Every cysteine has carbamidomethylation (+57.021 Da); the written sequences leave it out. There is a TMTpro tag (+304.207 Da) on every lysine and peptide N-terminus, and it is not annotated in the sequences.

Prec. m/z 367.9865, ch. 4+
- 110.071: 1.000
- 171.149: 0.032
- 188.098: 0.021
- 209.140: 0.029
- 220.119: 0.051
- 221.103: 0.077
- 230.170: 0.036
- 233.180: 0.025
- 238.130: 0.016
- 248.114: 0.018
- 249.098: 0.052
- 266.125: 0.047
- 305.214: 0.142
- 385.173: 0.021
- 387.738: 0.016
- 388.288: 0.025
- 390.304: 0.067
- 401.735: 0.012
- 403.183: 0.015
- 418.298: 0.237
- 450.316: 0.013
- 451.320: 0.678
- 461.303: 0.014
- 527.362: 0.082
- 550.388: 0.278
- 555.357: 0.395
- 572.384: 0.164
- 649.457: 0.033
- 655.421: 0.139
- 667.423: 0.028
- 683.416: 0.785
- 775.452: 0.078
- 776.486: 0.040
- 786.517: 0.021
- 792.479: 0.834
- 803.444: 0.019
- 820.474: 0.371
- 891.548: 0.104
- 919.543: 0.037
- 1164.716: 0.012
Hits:
#1 LHQHVVK (confident, 99%)
Molecular formula: C55[13C]14H115N15[15N]4O15 | Error: -0.1 ppm | Intensity explained: 88% | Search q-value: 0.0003
Ions assigned:
m/z 110.071: imm. H
m/z 238.130: HQ-CO internal
m/z 266.125: HQ internal
m/z 305.214: cleaved tag
m/z 390.304: a1+
m/z 401.735: b4-H2O++
m/z 403.183: HQH internal
m/z 418.298: b1+
m/z 451.320: y1+
m/z 527.362: a2+
m/z 550.388: y2+
m/z 555.357: b2+
m/z 649.457: y3+
m/z 655.421: a3+
m/z 683.416: b3+
m/z 786.517: y4+
m/z 792.479: a4+
m/z 803.444: b4-NH3+
m/z 820.474: b4+
m/z 891.548: a5+
m/z 919.543: b5+

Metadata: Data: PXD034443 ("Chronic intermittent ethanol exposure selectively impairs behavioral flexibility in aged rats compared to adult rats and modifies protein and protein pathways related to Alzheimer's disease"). The biological material was derived from Rattus norvegicus. The sample: material: hippocampus; time: aged (70 weeks old at start); tmt mix: ethanol gavage and water gavage rats; fraction: 13. enzyme=trypsin. Instrument of acquisition: Q Exactive HF.